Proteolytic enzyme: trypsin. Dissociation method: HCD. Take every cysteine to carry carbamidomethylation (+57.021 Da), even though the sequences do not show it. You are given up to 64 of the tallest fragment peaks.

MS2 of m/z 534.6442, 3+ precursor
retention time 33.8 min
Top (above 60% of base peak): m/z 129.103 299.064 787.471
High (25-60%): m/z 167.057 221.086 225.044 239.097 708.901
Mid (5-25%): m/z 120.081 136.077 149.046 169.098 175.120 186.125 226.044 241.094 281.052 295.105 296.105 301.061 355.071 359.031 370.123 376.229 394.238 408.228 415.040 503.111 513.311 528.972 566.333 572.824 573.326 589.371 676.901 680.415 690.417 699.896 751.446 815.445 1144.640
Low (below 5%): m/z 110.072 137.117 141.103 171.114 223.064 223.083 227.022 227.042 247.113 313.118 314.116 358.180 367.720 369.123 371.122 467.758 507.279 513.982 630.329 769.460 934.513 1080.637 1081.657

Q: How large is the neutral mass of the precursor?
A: Evaluating 3 × (m/z − 1.00728) gives 1600.911 Da.

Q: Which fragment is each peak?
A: 169.098 b2-NH3, 175.120 y1, 186.125 b2, 358.180 internal-PLM(ox), 394.238 y7++, 408.228 b8++, 467.758 y8++, 507.279 b10++, 513.311 parent-CH4SO+++, 528.972 parent-NH3+++, 572.824 y10++, 573.326 y10++ isotope, 589.371 y5, 676.901 y13-CH4SO++, 690.417 y6, 699.896 y13-H2O++, 708.901 y13++, 751.446 b8-CH4SO, 769.460 y7-H2O, 787.471 y7, 815.445 b8, 934.513 y8, 1144.640 y10

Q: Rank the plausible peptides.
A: GKGSKPLM(ox)PTSTILR
Posterior probability: 99%

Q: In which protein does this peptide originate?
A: E3 ubiquitin-protein ligase HUWE1 (HUWE1, Q7Z6Z7), residues 2059 to 2073.

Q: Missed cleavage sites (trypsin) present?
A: Cleavage did not occur after K2; the total is 1.